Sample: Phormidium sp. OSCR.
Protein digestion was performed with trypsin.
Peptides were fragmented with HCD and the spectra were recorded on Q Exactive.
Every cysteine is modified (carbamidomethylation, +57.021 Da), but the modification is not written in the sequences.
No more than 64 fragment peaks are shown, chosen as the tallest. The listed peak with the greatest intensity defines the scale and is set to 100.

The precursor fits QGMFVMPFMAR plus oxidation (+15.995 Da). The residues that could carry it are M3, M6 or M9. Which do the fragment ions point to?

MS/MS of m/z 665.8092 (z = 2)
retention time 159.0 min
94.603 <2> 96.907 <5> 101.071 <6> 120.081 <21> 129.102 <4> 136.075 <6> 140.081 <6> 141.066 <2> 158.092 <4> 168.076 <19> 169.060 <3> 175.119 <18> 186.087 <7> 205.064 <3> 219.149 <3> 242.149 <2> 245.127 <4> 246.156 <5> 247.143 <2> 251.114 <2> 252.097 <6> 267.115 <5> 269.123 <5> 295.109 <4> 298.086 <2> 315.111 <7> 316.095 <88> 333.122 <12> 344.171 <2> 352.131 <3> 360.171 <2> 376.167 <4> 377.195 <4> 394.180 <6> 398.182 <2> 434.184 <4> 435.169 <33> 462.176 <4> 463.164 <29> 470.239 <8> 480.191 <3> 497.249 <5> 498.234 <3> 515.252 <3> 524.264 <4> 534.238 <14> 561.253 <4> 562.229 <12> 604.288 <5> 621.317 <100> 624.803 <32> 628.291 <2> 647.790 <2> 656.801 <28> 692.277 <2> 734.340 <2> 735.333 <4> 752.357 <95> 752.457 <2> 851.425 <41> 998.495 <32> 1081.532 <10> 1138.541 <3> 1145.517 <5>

It is M3, and not M6, that fits y6 at 752.357, y7 at 851.425 and y8 at 998.495. Looking at y5 at 621.317, y6 at 752.357 and y7 at 851.425, the match is with M3, not with M9. It is on M3, making the peptide QGM(+15.99)FVMPFMAR.

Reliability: 99%
What each peak is:
a1: 101.071
imm. F: 120.081
a2: 158.092
b2-H2O: 168.076
b2-NH3: 169.060
y1: 175.119
b2: 186.087
internal-GM(+15.99): 205.064
internal-FV-CO: 219.149
internal-PF: 245.127
y2: 246.156
internal-FV: 247.143
internal-M(+15.99)F-CO: 267.115
b3-CH4SO: 269.123
internal-M(+15.99)F: 295.109
b3-H2O: 315.111
b3-NH3: 316.095
b3: 333.122
internal-GM(+15.99)F: 352.131
y3-NH3: 360.171
internal-MPF: 376.167
y3: 377.195
internal-M(+15.99)FV: 394.180
b4-H2O: 462.176
b4-NH3: 463.164
b4: 480.191
y4: 524.264
b5-H2O: 561.253
b5-NH3: 562.229
y5-NH3: 604.288
y5: 621.317
p-H2O^2: 656.801
y6-NH3: 735.333
y6: 752.357
y7: 851.425
y8: 998.495
y9-CH4SO: 1081.532